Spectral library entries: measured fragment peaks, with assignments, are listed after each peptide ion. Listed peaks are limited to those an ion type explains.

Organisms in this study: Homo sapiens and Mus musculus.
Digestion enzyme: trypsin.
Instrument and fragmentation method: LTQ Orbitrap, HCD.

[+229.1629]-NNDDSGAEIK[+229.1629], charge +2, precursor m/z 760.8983
230.170 100 cleaved tag
316.218 11 a1
344.213 23 b1
345.140 3 int(SGAE)
376.275 41 y1
430.261 8 a2
458.255 9 b2
489.359 25 y2
556.256 3 b3-NH3
573.282 33 b3
600.390 4 y3-H2O
618.401 9 y3
671.283 7 b4-NH3
688.309 47 b4
689.437 5 y4
746.460 7 y5
747.345 4 a5
752.386 4 precursor-NH3++
775.340 12 b5
804.367 3 a6
815.336 3 b6-NH3
815.481 2 y6-H2O
832.362 21 b6
833.491 20 y6
875.404 16 a7
886.372 5 b7-NH3
903.399 18 b7
948.518 11 y7
1004.446 13 a8
1014.428 2 b8-H2O
1015.414 6 b8-NH3
1032.441 26 b8
1063.544 2 y8
1117.530 3 a9
1145.523 4 b9
1177.586 3 y9
Estimated probability: 99%

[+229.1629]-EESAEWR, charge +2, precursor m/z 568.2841
112.087 8 imm(R-NH3)
158.092 20 y1-NH3
159.091 39 imm(W)
175.119 76 y1
230.170 100 cleaved tag
331.218 8 a1
344.171 16 y2-NH3
359.212 13 b1
361.197 68 y2
488.255 13 b2
557.273 6 b3-H2O
575.287 26 b3
618.328 15 a4
646.323 33 b4
648.307 14 y5
747.370 21 a5
775.364 50 b5
777.349 11 y6
Estimated probability: 99%

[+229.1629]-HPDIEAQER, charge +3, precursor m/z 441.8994
110.071 12 imm(H)
112.087 3 imm(R-NH3)
158.092 12 y1-NH3
175.119 37 y1
184.118 8 b1++
185.092 14 int(PD-CO)
200.103 9 int(AQ)
201.123 6 int(DI-CO)
213.087 49 int(PD)
229.118 3 int(DI)
230.170 84 cleaved tag
240.098 2 int(QE-H2O)
243.134 4 int(IE)
258.108 3 int(QE)
287.135 10 y2-NH3
290.158 65 b3++
304.161 8 y2
311.135 7 int(EAQ-H2O)
326.171 3 int(PDI)
329.145 5 int(EAQ)
339.235 34 a1
358.160 3 int(DIE)
367.230 100 b1
415.193 9 y3-NH3
432.219 8 y3
486.230 4 y4-NH3
503.256 44 y4
579.309 34 b3
614.288 10 y5-H2O
632.299 33 y5
745.383 20 y6
860.409 19 y7
Estimated probability: 99%